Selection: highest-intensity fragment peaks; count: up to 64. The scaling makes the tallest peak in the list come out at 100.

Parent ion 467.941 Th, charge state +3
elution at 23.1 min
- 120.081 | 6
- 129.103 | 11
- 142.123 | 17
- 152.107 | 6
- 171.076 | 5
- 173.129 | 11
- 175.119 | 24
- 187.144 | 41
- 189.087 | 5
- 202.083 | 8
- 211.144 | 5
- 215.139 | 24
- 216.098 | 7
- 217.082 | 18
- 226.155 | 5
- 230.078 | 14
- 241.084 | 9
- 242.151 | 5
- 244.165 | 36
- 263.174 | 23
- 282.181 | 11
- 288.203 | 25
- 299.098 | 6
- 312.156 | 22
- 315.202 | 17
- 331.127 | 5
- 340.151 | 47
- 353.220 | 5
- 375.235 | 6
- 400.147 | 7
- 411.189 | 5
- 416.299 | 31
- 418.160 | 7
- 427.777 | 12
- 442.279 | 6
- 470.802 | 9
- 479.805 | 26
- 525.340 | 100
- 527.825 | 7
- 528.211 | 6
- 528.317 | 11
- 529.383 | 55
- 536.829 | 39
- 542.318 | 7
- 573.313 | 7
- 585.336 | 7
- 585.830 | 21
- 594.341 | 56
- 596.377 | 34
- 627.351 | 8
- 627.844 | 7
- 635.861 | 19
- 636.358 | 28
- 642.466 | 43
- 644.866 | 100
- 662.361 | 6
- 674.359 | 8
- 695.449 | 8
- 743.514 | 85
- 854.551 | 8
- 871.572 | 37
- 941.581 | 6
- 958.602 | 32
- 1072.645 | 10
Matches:
* ITDNSQTILKLR: 98%
Mods: none
Molecular formula: C60H108N18O20
Calculated monoisotopic mass: 1400.7987 Da
Share of listed intensity explained: 66%
Bonds covered: 11 of 11
Organism: Akkermansia muciniphila
Measured neutral mass: 1400.801 Da
Stretches of unproven order: none
Peak identities:
- y_1, 175.12
- a_2, 187.14
- int. TD-CO, 189.09
- int. NS, 202.08
- b_2, 215.14
- int. SQ, 216.10
- int. TD, 217.08
- int. DN, 230.08
- y_2, 288.20
- b_3-H2O, 312.16
- int. TDN, 331.13
- y_3, 416.30
- int. TDNS, 418.16
- y_7-NH3²⁺, 427.78
- y_8-H2O²⁺, 470.80
- y_8²⁺, 479.81
- y_9-H2O²⁺, 527.83
- y_9-NH3²⁺, 528.32
- y_4, 529.38
- y_9²⁺, 536.83
- y_10-H2O²⁺, 585.34
- y_10-NH3²⁺, 585.83
- y_10²⁺, 594.34
- y_11-H2O²⁺, 635.86
- y_11-NH3²⁺, 636.36
- y_5, 642.47
- y_11²⁺, 644.87
- y_6, 743.51
- y_7-NH3, 854.55
- y_7, 871.57
- y_8-NH3, 941.58
- y_8, 958.60
- y_9, 1072.65

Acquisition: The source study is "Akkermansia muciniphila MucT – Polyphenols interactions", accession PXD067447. Sample source (organism): Akkermansia muciniphila ATCC BAA-835. Cleavage enzyme: trypsin. The instrument was Orbitrap Exploris 480, and the fragmentation method was HCD.